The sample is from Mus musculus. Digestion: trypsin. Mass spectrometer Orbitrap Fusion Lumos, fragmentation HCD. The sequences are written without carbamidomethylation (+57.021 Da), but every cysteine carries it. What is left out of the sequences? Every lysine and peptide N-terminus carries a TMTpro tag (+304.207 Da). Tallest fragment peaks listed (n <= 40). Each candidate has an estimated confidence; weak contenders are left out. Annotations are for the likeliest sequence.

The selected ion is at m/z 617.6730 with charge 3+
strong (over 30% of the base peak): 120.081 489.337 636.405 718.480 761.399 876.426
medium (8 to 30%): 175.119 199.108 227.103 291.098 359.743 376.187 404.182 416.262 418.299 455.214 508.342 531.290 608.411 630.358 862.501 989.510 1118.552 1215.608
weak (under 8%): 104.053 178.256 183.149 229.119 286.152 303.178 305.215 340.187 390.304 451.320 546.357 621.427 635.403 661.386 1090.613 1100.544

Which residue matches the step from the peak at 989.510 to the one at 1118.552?
Between the peaks lies a gap of 129.042, matching glutamate (E), for which the residue mass is 129.043.

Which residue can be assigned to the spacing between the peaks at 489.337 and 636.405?
The spacing comes out at 147.068. That corresponds to phenylalanine (F), residue mass 147.068.

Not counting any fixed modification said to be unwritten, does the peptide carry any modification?
Nope.

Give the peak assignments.
  175.119 y1 +R
  303.178 y2 +Q
  416.262 y3 +L
  531.290 y4 +D
  630.358 y5 +V
  761.399 y6 +M
  876.426 y7 +D
  989.510 y8 +L
  1118.552 y9 +E
  1215.608 y10 +P
  418.299 b1 +L
  489.337 b2 +A
  636.405 b3 +F
  862.501 b5 +PE
  1090.613 b7 +LD
  286.152 y2-NH3
  1100.544 y9-H2O
  390.304 a1
  608.411 a3
  199.108 int. PE-CO
  227.103 int. PE
  229.119 int. LD
  340.187 int. PEL
  455.214 int. PELD
  104.053 imm. M
  120.081 imm. F
  305.215 intact tag

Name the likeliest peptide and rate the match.
LAFPELDMVDLQR (firm, 99%)

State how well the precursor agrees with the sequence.
Calc. m/z 617.6717, error +2.1 ppm.

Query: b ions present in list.
b1, b2, b3, b5 and b7.

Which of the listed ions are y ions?
y1, y2, y3, y4, y5, y6, y7, y8, y9 and y10.

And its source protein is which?
Haloacid dehalogenase-like hydrolase domain-containing 5 (Hdhd5, Q91WM2), residues 162 to 174.